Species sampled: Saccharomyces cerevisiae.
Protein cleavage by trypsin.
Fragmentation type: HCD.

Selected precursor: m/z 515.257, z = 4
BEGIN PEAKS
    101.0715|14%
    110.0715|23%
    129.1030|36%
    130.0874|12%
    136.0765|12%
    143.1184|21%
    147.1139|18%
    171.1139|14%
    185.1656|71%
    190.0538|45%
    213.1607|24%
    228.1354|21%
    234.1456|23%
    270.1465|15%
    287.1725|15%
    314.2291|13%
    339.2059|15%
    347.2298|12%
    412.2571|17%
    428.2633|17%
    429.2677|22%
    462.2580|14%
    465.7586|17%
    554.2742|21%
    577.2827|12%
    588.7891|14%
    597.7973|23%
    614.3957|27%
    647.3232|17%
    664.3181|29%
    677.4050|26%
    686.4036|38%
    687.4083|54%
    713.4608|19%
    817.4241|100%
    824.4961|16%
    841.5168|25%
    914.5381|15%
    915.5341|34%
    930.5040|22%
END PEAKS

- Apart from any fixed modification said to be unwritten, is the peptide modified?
  Nope.

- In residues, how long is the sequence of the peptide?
  Number of residues: 19.

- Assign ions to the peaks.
  147.1139  y1
234.1456  y2
347.2298  y3
462.2580  y4
577.2827  y5
664.3181  y6
554.2742  b10++
597.7973  b11++
647.3232  b12++
129.1030  y1-H2O
130.0874  y1-NH3
588.7891  b11-H2O++
110.0715  imm(H)

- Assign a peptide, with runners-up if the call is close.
  - DGDKVNLLHDSVTSDDISK [99%]

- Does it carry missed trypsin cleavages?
  Yes, 1: after K4.

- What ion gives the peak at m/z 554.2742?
  m/z 554.2742 represents b10++, namely the first 10 residues (DGDKVNLLHD), charge 2+.

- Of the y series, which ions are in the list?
  y1, y2, y3, y4, y5 and y6.

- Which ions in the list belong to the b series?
  b10, b11 and b12.